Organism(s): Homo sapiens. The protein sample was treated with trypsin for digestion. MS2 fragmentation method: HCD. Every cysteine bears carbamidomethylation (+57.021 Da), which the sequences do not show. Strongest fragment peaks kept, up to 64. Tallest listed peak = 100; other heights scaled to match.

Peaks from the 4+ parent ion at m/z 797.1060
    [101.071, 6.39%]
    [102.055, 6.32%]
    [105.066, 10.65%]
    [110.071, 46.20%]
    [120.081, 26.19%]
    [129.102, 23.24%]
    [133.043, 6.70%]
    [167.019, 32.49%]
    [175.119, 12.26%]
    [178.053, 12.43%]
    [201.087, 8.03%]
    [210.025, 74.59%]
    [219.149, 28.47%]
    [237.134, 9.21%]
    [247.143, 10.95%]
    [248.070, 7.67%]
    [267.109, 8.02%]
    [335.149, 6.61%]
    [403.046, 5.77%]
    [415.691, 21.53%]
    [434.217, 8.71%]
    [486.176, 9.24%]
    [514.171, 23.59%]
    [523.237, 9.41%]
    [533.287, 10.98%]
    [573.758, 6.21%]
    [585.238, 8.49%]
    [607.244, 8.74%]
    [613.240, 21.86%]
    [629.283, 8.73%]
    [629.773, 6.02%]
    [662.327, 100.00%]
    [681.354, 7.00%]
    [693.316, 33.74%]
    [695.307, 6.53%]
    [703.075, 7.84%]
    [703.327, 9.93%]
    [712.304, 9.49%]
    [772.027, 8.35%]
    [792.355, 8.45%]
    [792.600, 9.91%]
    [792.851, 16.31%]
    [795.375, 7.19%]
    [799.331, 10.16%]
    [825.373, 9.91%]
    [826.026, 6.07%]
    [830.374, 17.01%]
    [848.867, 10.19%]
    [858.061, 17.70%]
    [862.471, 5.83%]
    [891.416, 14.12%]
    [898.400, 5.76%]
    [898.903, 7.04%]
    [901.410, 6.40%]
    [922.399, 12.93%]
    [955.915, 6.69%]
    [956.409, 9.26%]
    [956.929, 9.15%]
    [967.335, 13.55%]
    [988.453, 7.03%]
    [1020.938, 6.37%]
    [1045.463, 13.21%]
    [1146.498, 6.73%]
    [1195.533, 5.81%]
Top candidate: SCEHVVCPRPQSCVVDQTGSAHCVVCR picked at isotope +1 0.90
Molecular formula: C126H206N44O43S5
Monoisotopic mass: 3183.3889 Da
Share of listed intensity explained: 45%
From protein: Follistatin-related protein 3 (FSTL3, O95633)
Observed mass: 3184.395 Da (M+1 peak)
Order not fixed by the main ion series: S1-C2, E3-H4, C7-C13
Peak labels: 101.071 is imm(Q), 102.055 is imm(E), 110.071 is imm(H), 133.043 is imm(C(cam)), 175.119 is y1, 248.070 is b2, 335.149 is y2, 415.691 is y6(2+), 434.217 is y3, 486.176 is a4, 514.171 is b4, 523.237 is y9(2+), 533.287 is y4, 573.758 is y10(2+), 613.240 is b5, 629.283 is y11-NH3(2+), 693.316 is y5, 695.307 is y12(2+), 712.304 is b6, 792.355 is precursor-H2O(4+), 792.600 is precursor-NH3(4+), 792.851 is precursor-NH3(4+) isotope, 799.331 is b13(2+), 830.374 is y6, 848.867 is b14(2+), 858.061 is y22(3+), 898.400 is b15(2+), 898.903 is b15(2+) isotope, 901.410 is y7, 955.915 is b16(2+), 956.409 is b16(2+) isotope, 988.453 is y8, 1045.463 is y9, 1146.498 is y10